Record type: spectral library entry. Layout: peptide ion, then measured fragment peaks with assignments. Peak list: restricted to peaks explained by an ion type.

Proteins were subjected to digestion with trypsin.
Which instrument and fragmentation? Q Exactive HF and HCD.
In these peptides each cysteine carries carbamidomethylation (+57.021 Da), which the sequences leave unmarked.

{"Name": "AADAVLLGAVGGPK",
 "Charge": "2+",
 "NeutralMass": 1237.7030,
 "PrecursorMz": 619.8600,
 "mass": [86.097, 88.040, 115.087, 129.103, 130.087, 143.082, 143.118, 147.113, 171.113, 185.165, 187.072, 212.103, 213.161, 226.156, 228.135, 242.151, 244.165, 258.109, 284.198, 286.139, 301.152, 301.188, 311.171, 329.146, 357.177, 358.210, 400.218, 428.213, 457.278, 528.315, 585.336, 698.422, 811.504, 910.579],
 "height": [100, 2, 10, 21, 3, 7, 6, 6, 7, 3, 6, 3, 6, 6, 9, 9, 19, 54, 8, 11, 10, 22, 5, 34, 19, 22, 10, 8, 8, 2, 41, 38, 52, 10],
 "annotation": ["immonium L/I", "immonium D", "a2", "y1-H2O", "y1-NH3", "b2", "internal AV-CO", "y1", "internal AV", "internal VL-CO", "internal AD", "internal GGP", "internal VL", "y2-H2O", "internal GAV", "internal LGA", "y2", "b3", "internal AVL", "internal DAV", "a4", "y3", "internal VGGP", "b4", "internal ADAV", "y4", "a5", "b5", "y5", "y6", "y7", "y8", "y9", "y10"]}
Chance of being right: 99%